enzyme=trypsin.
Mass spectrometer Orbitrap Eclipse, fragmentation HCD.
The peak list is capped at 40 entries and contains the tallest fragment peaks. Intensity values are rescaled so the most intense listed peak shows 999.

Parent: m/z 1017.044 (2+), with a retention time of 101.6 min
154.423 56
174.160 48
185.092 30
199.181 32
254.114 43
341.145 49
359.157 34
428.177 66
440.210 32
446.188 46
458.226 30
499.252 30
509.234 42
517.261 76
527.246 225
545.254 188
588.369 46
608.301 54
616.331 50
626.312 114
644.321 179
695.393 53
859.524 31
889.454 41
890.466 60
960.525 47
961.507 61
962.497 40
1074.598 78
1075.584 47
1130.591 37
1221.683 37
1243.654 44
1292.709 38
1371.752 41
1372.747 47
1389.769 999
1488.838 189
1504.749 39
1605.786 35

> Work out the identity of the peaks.
y5 = 588.369, y8 +GTI = 859.524, y10 +NT = 1074.598, y11 +F = 1221.683, y12 +A = 1292.709, y13 +P = 1389.769, y13^2 = 695.393, y14 +V = 1488.838, b2 +SP = 185.092, b4 +SS = 359.157, b5 +S = 446.188, b6 +V = 545.254, b7 +V = 644.321, y13-18 = 1371.752, y13-17 = 1372.747, b3-18 = 254.114, b4-18 = 341.145, b5-18 = 428.177, b6-18 = 527.246, b7-18 = 626.312, a6 = 517.261, a7 = 616.331, int(PSSSV) = 458.226

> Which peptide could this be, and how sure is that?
{"SPSSSVVPAFNTGTITQVIK": "near certain, 99%"}